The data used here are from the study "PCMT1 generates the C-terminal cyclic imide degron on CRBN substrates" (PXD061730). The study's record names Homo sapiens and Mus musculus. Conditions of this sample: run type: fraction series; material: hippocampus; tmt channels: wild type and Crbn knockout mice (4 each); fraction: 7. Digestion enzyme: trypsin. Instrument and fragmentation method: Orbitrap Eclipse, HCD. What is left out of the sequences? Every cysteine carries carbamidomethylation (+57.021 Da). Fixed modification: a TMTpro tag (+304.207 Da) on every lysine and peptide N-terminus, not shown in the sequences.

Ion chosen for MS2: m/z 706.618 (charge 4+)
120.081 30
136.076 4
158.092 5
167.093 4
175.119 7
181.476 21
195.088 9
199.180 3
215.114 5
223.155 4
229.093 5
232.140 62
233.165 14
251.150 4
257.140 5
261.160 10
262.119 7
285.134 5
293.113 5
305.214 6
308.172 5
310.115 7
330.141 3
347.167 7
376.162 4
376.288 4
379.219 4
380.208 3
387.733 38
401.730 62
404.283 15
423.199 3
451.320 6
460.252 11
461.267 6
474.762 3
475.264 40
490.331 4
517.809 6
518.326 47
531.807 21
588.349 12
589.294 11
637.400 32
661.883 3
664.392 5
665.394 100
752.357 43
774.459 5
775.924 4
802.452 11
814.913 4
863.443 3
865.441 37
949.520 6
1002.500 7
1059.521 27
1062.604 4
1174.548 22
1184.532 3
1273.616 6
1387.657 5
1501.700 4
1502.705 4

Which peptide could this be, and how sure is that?
1. VNFHFILFNNVDGHLYELDGR - very high

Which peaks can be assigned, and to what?
175.119 is y1, 232.140 is y2, 347.167 is y3, 460.252 is y4, 589.294 is y5, 752.357 is y6, 865.441 is y7, 1002.500 is y8, 1059.521 is y9, 1174.548 is y10, 1273.616 is y11, 1387.657 is y12, 1501.700 is y13, 404.283 is b1, 518.326 is b2, 665.394 is b3, 802.452 is b4, 401.730 is b4^2+, 949.520 is b5, 475.264 is b5^2+, 1062.604 is b6, 531.807 is b6^2+, 588.349 is b7^2+, 661.883 is b8^2+, 775.924 is b10^2+, 158.092 is y1-NH3, 215.114 is y2-NH3, 330.141 is y3-NH3, 376.288 is a1, 490.331 is a2, 637.400 is a3, 774.459 is a4, 167.093 is internal GH-CO, 195.088 is internal GH, 223.155 is internal HL-CO, 229.093 is internal NN, 233.165 is internal FI-CO, 251.150 is internal HL, 257.140 is internal FH-CO, 261.160 is internal FI, 262.119 is internal NF, 285.134 is internal FH, 293.113 is internal YE, 308.172 is internal GHL, 310.115 is internal DGH, 376.162 is internal FNN, 423.199 is internal DGHL, 120.081 is Imm-F, 136.076 is Imm-Y, 305.214 is cleaved tag, 1502.705 is y13 iso1